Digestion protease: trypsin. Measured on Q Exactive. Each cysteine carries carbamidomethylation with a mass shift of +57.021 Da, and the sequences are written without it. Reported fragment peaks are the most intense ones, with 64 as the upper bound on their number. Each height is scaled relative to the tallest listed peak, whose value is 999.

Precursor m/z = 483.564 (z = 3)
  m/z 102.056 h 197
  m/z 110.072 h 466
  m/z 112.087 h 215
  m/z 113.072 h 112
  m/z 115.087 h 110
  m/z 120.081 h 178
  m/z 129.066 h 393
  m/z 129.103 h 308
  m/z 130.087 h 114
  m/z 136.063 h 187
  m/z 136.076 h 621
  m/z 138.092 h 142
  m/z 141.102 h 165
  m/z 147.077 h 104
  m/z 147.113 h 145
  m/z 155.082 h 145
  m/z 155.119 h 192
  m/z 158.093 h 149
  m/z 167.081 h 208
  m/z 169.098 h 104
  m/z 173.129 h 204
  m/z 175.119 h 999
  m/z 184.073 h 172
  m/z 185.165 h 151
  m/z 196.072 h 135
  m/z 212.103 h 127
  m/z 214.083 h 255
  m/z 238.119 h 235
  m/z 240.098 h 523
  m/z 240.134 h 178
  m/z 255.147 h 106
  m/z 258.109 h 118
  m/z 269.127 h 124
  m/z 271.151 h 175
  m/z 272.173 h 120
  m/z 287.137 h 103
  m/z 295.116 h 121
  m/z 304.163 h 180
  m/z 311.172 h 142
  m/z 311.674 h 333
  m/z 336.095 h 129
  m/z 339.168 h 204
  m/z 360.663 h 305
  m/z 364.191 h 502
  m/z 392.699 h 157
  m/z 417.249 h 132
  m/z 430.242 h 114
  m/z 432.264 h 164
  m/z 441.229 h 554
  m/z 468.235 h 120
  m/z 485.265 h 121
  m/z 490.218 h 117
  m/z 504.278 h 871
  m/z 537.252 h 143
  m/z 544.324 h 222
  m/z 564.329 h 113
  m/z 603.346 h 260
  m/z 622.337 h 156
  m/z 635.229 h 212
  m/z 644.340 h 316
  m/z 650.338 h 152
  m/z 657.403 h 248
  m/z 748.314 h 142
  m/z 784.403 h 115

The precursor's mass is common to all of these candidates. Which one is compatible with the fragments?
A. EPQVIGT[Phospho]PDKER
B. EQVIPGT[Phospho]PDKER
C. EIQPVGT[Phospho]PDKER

Answer: B
b and y ions matched: 4 for A, 6 for B and 4 for C.

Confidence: 0.99
Annotation: a1 = 102.06, immonium R-NH3 = 112.09, y1-NH3 = 158.09, y1 = 175.12, b2-H2O = 240.10, b2 = 258.11, y2-NH3 = 287.14, y2 = 304.16, internal-PGT[Phospho] = 336.10, b3-H2O = 339.17, y6-H3PO4 2+ = 364.19, y7-H3PO4 2+ = 392.70, y3 = 432.26, y8-H3PO4 2+ = 441.23, y8 2+ = 490.22, y5 = 644.34, y7-H3PO4 = 784.40